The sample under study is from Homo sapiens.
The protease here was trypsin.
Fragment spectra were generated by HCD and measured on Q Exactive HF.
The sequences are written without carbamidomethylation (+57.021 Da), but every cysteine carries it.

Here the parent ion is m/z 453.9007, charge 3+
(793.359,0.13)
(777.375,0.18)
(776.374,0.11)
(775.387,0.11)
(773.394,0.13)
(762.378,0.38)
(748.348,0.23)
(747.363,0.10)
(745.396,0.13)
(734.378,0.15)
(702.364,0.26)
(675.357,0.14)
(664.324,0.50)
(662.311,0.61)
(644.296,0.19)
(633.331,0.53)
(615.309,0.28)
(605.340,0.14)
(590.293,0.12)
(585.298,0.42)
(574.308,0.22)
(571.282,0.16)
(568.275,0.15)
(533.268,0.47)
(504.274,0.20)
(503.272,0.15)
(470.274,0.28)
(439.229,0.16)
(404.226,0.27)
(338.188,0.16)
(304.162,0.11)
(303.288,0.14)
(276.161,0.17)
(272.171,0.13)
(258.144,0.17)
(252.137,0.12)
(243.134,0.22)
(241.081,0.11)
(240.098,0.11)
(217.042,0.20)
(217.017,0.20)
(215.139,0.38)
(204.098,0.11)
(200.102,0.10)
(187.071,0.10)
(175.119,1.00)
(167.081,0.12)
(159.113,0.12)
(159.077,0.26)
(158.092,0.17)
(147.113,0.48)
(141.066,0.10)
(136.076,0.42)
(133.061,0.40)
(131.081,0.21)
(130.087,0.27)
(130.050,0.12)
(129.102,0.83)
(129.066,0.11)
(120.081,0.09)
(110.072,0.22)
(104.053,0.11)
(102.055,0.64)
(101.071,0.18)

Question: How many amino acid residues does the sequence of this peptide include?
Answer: 11 amino acid residues.

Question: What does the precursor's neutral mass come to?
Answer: It comes to 1358.680 Da, via (m/z − 1.00728) × 3.

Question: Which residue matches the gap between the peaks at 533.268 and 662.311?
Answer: Gap 129.043: glutamate (E), residue mass 129.043.

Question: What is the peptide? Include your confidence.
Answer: KAQQELEEQTR
Probability correct: 99%

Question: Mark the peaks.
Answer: immonium Q (101.07); immonium E (102.06); y1-NH3 (158.09); y1 (175.12); y3 (404.23); b4-NH3 (439.23); y4 (533.27); b5-NH3 (568.28); b5 (585.30); y5-H2O (644.30); y5 (662.31); y6 (775.39)

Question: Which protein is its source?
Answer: Moesin (MSN, P26038), residues 360 to 370.

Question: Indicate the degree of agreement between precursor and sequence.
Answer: Referenced to the computed m/z of 453.9003, the error is +0.9 ppm.